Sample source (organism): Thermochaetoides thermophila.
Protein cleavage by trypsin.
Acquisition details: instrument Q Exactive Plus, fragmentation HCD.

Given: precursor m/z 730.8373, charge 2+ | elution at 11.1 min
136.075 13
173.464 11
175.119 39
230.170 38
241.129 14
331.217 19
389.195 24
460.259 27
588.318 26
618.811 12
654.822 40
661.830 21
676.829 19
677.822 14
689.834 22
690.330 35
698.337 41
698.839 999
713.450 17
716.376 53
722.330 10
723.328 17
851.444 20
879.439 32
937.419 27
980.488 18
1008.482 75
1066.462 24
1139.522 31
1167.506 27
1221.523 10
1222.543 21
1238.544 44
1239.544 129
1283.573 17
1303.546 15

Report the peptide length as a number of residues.
Peptide length = 9 residues.

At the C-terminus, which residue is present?
R, arginine.

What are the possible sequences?
[TMT6plex]-TEQQYEMM[Oxidation]R (0.95); [TMT6plex]-TEQQYEM[Oxidation]MR (0.05)

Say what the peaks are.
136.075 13 imm(Y)
173.464 11 ?
175.119 39 y1
230.170 38 cleaved tag
241.129 14 ?
331.217 19 b1
389.195 24 y3-CH4SO
460.259 27 b2
588.318 26 b3
618.811 12 ?
654.822 40 ?
661.830 21 ?
676.829 19 ?
677.822 14 ?
689.834 22 ?
690.330 35 ?
698.337 41 ?
698.839 999 p-CH4SO++
713.450 17 ?
716.376 53 b4
722.330 10 p-NH3++
723.328 17 ?
851.444 20 a5
879.439 32 b5
937.419 27 y7-CH4SO
980.488 18 a6
1008.482 75 b6
1066.462 24 y8-CH4SO
1139.522 31 b7
1167.506 27 ?
1221.523 10 ?
1222.543 21 ?
1238.544 44 ?
1239.544 129 ?
1283.573 17 ?
1303.546 15 ?

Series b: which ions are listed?
b1, b2, b3, b4, b5, b6 and b7.

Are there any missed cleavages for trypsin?
There are none.

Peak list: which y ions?
y1.